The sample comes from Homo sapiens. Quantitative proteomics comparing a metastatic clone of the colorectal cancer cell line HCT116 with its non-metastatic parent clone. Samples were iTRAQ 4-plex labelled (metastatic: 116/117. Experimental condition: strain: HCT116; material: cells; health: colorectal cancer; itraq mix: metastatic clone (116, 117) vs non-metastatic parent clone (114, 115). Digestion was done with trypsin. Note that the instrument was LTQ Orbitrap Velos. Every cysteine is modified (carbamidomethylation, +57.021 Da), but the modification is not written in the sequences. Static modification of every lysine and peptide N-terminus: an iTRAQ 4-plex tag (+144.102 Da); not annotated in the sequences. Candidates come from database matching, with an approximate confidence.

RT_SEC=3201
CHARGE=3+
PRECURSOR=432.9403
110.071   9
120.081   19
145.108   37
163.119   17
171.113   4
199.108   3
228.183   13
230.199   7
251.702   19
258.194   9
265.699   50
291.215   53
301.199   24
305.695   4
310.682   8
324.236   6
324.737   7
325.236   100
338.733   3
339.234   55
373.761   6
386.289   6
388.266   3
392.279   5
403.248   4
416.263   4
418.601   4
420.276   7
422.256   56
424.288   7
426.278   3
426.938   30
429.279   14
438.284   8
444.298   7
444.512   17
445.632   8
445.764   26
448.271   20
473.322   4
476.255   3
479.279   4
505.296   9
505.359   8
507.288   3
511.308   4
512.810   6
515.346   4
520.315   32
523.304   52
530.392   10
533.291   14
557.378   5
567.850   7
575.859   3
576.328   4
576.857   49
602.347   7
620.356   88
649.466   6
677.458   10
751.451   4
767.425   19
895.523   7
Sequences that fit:
1. IKFPTMK (0.99)
Monoisotopic mass: 1295.8001 Da
Mass error: -0.8 ppm
Explained intensity: 58%
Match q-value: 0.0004
Neutral mass: 1295.799 Da
Residues whose order the peaks leave open: none
What each peak is: 120.08 F immonium, 145.11 tag ion, 171.11 internal-PT-CO, 199.11 internal-PT, 230.20 a1, 258.19 b1, 265.70 b2++, 291.22 y1, 310.68 y4++, 339.23 b3++, 392.28 internal-KF-CO, 420.28 internal-KF, 422.26 y2, 426.94 precursor-H2O+++, 429.28 b5-H2O++, 438.28 b5++, 505.30 y3-H2O, 511.31 y6-H2O++, 520.32 y6++, 523.30 y3, 530.39 b2, 602.35 y4-H2O, 620.36 y4, 649.47 a3, 677.46 b3, 767.43 y5